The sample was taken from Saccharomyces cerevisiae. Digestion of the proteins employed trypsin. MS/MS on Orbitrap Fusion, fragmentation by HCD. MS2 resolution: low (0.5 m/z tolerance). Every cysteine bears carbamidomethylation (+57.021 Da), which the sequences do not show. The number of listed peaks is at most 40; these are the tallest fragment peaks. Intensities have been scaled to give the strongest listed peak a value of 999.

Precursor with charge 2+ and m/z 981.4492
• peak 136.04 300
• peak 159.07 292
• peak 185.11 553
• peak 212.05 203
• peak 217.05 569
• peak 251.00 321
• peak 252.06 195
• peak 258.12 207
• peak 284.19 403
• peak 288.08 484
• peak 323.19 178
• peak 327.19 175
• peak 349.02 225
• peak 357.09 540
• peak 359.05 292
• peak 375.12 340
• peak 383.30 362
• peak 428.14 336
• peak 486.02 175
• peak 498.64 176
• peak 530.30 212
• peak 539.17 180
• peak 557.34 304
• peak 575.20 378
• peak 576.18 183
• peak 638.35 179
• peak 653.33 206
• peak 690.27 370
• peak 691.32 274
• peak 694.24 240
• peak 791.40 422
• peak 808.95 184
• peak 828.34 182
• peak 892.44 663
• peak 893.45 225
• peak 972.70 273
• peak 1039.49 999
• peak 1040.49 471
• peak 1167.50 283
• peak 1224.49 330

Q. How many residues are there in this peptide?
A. It contains 17 residues.

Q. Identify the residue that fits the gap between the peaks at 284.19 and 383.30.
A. Observed 99.11, residue mass 99.07, matched to valine (V).

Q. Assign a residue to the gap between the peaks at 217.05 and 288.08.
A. The gap is 71.03, which matches alanine (A), residue mass 71.04.

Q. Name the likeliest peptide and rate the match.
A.
  TDASAEYGQFTTCFVVR[Label:13C(6)15N(4)] (confident)

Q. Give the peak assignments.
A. imm(Y) at 136.04 | y1 at 185.11 | b2 at 217.05 | y2 at 284.19 | b3 at 288.08 | b4-H2O at 357.09 | b4 at 375.12 | y3 at 383.30 | b5-H2O at 428.14 | y4 at 530.30 | b6 at 575.20 | b6 iso1 at 576.18 | y5 at 690.27 | y11²⁺ at 694.24 | y6 at 791.40 | y7 at 892.44 | y7 iso1 at 893.45 | prec-H2O²⁺ at 972.70 | y8 at 1039.49 | y8 iso1 at 1040.49 | y9 at 1167.50 | y10 at 1224.49

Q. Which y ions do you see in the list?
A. y1, y2, y3, y4, y5, y6, y7, y8, y9, y10 and y11.

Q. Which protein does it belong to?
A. Protein PBDC1 homolog (YPL225W, Q08971), residues 107 to 123.